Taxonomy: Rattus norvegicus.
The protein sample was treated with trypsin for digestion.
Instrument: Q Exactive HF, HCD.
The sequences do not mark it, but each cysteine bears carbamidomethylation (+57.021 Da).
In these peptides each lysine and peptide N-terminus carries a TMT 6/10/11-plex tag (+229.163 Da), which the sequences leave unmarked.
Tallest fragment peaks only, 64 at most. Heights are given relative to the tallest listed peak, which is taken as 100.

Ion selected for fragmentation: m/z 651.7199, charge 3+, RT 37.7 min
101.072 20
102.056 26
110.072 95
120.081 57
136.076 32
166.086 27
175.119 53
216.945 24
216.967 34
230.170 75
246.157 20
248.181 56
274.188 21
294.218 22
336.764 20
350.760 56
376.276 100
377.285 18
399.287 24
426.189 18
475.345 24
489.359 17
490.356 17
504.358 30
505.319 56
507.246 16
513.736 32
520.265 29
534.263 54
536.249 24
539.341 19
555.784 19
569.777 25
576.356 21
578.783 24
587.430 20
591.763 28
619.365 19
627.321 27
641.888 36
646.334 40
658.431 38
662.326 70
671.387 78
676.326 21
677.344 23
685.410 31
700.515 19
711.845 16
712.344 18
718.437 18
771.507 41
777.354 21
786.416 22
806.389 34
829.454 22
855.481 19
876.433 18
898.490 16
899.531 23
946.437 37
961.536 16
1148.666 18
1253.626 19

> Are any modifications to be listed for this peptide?
The answer is yes: deamidation on N7.

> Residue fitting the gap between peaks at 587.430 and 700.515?
The match is leucine or isoleucine (L/I): gap 113.085, residue mass 113.084.

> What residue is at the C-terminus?
Arginine, written R.

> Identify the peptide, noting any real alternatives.
KLPPICN[Deamidated]GLPTQR
Probability: 99%

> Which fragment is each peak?
101.072 Imm-Q
175.119 y1
230.170 cleaved tag
294.218 b1^2
350.760 b2^2
399.287 b3^2
504.358 b5^2
587.430 b1
627.321 y11^2
641.888 b7^2
671.387 y6
700.515 b2
786.416 y7
946.437 y8
1253.626 y11